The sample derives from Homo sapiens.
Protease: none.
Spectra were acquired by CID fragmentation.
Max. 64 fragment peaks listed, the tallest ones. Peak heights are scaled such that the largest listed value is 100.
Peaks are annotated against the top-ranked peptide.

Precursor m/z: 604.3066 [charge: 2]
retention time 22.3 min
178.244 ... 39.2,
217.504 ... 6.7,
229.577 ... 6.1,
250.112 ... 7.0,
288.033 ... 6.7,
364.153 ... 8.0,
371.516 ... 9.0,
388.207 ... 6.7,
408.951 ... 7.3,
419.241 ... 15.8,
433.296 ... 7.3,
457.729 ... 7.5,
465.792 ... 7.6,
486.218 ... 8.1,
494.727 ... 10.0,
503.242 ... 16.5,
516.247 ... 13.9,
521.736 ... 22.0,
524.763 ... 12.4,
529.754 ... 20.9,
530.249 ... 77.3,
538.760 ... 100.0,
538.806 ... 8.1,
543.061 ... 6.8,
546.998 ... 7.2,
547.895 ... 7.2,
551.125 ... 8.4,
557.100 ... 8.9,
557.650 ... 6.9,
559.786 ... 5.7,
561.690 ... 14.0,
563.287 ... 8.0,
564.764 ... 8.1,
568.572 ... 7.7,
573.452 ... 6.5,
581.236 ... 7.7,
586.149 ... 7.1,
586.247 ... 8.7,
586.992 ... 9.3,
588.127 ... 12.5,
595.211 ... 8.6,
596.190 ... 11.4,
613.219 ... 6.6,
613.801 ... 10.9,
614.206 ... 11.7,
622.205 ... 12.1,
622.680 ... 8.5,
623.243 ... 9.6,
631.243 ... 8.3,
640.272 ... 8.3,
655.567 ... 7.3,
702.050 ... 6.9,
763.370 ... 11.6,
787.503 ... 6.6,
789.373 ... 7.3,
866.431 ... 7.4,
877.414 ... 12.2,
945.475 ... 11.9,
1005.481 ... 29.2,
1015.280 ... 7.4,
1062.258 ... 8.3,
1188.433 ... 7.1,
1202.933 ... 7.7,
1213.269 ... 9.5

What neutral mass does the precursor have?
It is 1206.599 Da, since (m/z − 1.00728) × 2 gives that value.

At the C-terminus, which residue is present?
Leucine or isoleucine, i.e. L/I.

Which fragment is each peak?
789.373 -> y7, 945.475 -> y8, 419.241 -> b3, 763.370 -> b6, 877.414 -> b7, 1005.481 -> b8, 503.242 -> b8++, 538.760 -> b9++, 494.727 -> b8-NH3++, 529.754 -> b9-H2O++, 530.249 -> b9-NH3++

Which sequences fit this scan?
{"YVRETNNQAL": "99%"}

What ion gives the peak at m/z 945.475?
What appears at m/z 945.475 is y8, namely the last 8 residues (RETNNQAL), charge 1+.